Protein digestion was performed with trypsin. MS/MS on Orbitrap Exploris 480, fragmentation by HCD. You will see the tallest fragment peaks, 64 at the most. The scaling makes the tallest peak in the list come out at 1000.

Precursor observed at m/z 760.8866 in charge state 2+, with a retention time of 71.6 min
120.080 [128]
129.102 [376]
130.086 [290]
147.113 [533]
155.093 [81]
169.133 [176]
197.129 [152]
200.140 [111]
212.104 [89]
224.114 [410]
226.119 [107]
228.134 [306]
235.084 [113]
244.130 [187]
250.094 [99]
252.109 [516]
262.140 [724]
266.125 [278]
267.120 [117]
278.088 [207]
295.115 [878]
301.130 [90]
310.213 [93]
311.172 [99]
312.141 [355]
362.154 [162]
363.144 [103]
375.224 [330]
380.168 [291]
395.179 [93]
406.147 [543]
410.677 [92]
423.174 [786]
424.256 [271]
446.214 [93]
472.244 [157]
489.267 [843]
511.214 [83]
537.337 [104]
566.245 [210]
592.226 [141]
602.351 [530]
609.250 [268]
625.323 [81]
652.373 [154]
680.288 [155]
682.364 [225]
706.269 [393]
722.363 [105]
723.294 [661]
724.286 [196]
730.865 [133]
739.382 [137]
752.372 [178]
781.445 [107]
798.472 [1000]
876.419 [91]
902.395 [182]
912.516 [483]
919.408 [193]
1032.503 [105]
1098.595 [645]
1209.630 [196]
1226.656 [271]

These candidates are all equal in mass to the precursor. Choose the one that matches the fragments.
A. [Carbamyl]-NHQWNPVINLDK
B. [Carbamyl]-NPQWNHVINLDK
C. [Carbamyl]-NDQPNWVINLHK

Candidate A, [Carbamyl]-NHQWNPVINLDK.

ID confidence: strong, 85%
Annotated peaks:
m/z 129.10: y1-H2O
m/z 130.09: y1-NH3
m/z 147.11: y1
m/z 169.13: internal-PV-CO
m/z 197.13: internal-PV
m/z 200.14: internal-IN-CO
m/z 212.10: internal-NP
m/z 228.13: internal-IN
m/z 244.13: y2-H2O
m/z 262.14: y2
m/z 266.13: internal-HQ
m/z 267.12: a2
m/z 278.09: b2-NH3
m/z 295.12: b2
m/z 301.13: internal-WN
m/z 310.21: internal-PVI
m/z 311.17: internal-NPV
m/z 375.22: y3
m/z 395.18: a3
m/z 406.15: b3-NH3
m/z 410.68: b6 2+
m/z 423.17: b3
m/z 424.26: internal-NPVI
m/z 472.24: y4-NH3
m/z 489.27: y4
m/z 537.34: internal-PVINL
m/z 566.25: internal-HQWN
m/z 592.23: b4-NH3
m/z 602.35: y5
m/z 609.25: b4
m/z 682.36: y11 2+
m/z 706.27: b5-NH3
m/z 723.29: b5
m/z 752.37: precursor-NH3 2+
m/z 781.45: y7-NH3
m/z 798.47: y7
m/z 902.40: b7-NH3
m/z 912.52: y8
m/z 1032.50: b8
m/z 1098.60: y9
m/z 1209.63: y10-NH3
m/z 1226.66: y10